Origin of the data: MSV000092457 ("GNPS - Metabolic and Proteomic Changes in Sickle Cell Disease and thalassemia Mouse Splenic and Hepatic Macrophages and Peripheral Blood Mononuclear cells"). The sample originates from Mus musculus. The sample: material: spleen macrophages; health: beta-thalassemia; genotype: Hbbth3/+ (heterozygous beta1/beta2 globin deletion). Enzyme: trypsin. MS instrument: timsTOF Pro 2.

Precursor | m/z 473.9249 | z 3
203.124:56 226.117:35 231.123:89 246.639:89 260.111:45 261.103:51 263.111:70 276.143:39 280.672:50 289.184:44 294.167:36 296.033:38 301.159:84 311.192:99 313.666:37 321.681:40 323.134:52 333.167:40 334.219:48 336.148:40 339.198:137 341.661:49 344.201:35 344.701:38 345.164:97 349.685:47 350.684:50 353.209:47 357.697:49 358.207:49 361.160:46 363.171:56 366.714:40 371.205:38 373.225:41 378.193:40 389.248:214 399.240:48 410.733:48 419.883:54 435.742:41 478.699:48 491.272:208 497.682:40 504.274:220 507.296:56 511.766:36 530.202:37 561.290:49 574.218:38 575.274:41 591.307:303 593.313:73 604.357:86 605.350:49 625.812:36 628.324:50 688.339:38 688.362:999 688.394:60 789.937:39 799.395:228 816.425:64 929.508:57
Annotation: y3 +LTR = 389.248; y4 +D = 504.274; y5 +S = 591.307; y6 +P = 688.362; y7 +Q = 816.425; y8 +L = 929.508; b4 = 491.272; b5 +L = 604.357; b6++ +Q = 366.714; y7-NH3 = 799.395; b5-NH3++ = 294.167; internal-PQ = 226.117
Hits:
* KHPQLQPSDLTR (prob. 0.99)
Mass error: -7.1 ppm; Matched intensity: 48%; Protein match: PML-RARA-regulated adapter molecule 1 (Pram1, Q6BCL1); Organism: Mus musculus; Observed mass: 1418.753 Da; Order taken from the database: K1-Q4, L10-R12